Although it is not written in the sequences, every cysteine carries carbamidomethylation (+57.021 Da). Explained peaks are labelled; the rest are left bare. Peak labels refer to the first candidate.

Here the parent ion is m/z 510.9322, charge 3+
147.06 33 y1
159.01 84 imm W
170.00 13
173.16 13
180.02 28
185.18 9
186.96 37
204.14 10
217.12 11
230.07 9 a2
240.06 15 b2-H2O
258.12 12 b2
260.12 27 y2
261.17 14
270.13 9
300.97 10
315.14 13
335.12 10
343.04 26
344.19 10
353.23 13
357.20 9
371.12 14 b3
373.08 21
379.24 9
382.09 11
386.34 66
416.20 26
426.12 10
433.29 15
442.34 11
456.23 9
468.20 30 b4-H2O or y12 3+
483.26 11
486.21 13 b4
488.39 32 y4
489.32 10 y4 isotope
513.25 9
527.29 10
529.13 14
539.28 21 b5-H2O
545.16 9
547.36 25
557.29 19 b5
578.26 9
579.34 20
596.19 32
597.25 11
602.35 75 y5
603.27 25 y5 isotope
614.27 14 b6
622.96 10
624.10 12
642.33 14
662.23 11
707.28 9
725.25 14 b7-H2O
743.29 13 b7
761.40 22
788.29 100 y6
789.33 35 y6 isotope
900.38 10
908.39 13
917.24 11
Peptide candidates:
* EKLDAGEWNDIIK (very strong, 99%)
Modifications: none
Mass error: +1.4 ppm
Share of listed intensity explained: 47%
From protein: Copper amine oxidase-like N-terminal domain-containing protein (HMPREF0389_01489, D6GTQ0)
Location: 203-215

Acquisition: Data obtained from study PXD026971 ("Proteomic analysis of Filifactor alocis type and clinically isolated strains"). Organism of origin: Filifactor alocis. Sample details: material: cells; medium: fastidious anaerobe agar; time: 3 days; extract: tryptic digest (PreOmics iST). The proteins had been digested by trypsin. Instrument: Orbitrap Fusion; fragmentation: HCD. Fragments were measured at unit resolution, so match them within 0.5 m/z.